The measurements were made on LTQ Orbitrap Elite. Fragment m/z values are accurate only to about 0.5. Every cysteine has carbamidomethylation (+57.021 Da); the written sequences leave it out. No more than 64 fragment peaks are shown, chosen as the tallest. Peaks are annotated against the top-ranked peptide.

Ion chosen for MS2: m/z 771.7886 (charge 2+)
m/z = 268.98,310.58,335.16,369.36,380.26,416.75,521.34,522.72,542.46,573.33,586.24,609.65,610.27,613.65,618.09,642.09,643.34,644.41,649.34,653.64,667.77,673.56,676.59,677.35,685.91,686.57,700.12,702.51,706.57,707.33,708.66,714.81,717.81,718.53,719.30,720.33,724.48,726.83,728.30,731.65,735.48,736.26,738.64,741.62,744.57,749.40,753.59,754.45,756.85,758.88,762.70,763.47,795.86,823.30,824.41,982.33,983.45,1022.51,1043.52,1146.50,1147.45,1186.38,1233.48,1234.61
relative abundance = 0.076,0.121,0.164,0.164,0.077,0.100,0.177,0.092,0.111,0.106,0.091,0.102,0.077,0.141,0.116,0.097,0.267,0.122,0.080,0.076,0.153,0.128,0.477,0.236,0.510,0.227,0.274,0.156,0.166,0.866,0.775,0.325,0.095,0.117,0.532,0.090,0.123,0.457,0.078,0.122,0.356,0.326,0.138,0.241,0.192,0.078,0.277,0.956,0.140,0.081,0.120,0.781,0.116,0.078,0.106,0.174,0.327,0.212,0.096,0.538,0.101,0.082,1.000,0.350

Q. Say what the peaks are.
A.
521.34 → y4
649.34 → y5
823.30 → y7
983.45 → y8
1146.50 → y9
1233.48 → y10
685.91 → y11^2
1022.51 → b9
380.26 → b4-17
542.46 → b5-18
762.70 → parent-18^2
1147.45 → y9 isotope
1234.61 → y10 isotope

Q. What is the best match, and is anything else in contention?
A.
* DGHSYCSSQGCER - confident

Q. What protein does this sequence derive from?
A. Cell surface hyaluronidase (Cemip2, Q5FWI3), residues 1139 to 1151.

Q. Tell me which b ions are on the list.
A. b9.

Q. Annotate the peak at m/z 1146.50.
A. At m/z 1146.50: y9, corresponding to the last 9 residues (YCSSQGCER), charge 1+.